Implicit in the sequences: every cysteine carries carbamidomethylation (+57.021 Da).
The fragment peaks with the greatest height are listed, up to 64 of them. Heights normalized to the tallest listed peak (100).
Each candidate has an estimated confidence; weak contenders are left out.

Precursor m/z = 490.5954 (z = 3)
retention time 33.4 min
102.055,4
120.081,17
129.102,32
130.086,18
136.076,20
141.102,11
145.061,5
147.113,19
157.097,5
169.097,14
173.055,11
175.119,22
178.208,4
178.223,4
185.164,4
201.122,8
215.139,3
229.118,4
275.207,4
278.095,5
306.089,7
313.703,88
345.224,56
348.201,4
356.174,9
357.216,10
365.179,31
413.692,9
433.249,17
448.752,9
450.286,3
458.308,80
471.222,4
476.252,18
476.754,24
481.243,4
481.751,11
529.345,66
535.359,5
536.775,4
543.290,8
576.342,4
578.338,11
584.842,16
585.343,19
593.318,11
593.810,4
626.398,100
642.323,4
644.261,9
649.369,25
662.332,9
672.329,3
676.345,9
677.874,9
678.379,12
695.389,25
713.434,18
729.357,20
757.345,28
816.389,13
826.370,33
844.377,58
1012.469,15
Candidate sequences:
  DGEERGLSPALGLR (confidence 99%)
Modifications: none | Monoisotopic mass: 1468.7634 Da | Backbone bonds with an ion: 10 of 13 | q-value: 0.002 | Measured neutral mass: 1468.764 Da | Order not fixed by the main ion series: E4-G6, G12-L13
Ions assigned:
* 102.055 = imm E
* 141.102 = int(PA-CO)
* 145.061 = a2
* 169.097 = int(PA)
* 173.055 = b2
* 175.119 = y1
* 201.122 = int(LS)
* 313.703 = y6++
* 345.224 = y3
* 357.216 = y7++
* 413.692 = b8-H2O++
* 458.308 = y4
* 471.222 = b9++
* 529.345 = y5
* 584.842 = y11++
* 585.343 = y11++ isotope
* 626.398 = y6
* 644.261 = b6
* 649.369 = y12++
* 677.874 = y13++
* 678.379 = y13++ isotope
* 713.434 = y7
* 729.357 = a7
* 757.345 = b7
* 816.389 = a8
* 826.370 = b8-H2O
* 844.377 = b8
* 1012.469 = b10

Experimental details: Recorded for this sample: run type: standard; material: synthetic tryptic peptide pool. Measured on Orbitrap Fusion ETD (HCD). Origin: chemical peptide synthesis.